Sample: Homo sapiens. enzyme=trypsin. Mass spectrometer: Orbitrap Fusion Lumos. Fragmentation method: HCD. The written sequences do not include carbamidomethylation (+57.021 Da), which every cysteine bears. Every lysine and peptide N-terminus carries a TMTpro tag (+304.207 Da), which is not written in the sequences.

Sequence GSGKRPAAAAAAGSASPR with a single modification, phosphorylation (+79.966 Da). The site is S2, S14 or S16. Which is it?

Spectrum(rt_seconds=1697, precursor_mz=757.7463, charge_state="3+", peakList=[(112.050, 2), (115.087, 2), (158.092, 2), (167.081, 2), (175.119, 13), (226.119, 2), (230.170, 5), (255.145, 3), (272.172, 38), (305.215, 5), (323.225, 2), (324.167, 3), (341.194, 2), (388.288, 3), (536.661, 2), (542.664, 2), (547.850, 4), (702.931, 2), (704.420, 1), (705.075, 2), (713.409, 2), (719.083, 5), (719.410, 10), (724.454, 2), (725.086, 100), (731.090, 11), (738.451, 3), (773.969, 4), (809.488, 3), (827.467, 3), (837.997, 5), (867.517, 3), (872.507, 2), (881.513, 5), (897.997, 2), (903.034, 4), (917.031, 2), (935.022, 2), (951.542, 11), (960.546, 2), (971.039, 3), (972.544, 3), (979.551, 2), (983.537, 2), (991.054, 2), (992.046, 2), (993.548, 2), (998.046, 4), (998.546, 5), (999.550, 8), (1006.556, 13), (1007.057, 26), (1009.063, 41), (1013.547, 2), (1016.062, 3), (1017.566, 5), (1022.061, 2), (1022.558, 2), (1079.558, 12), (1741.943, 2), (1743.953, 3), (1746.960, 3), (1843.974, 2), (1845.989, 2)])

On the basis of b14^2+ at 881.513 and b15^2+ at 917.031, the site that fits is S16, not S14. Looking at b11^2+ at 773.969, b13^2+ at 837.997 and b14^2+ at 881.513, the match is with S16, not with S2. S16 carries the modification: GSGKRPAAAAAAGSAS[Phospho]PR.

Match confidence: 0.99
Annotation: 725.09 prec-H3PO4^3+, 272.17 y2, 175.12 y1, 1079.56 y13-H3PO4, 951.54 b16-H3PO4^2+, 881.51 b14^2+, 305.22 cleaved tag, 838.00 b13^2+, 773.97 b11^2+, 547.85 b5^2+, 255.15 y2-NH3, 809.49 b12^2+, 738.45 b10^2+, 872.51 b14-H2O^2+, 341.19 y3-H3PO4, 917.03 b15^2+, 702.93 b9^2+, 158.09 y1-NH3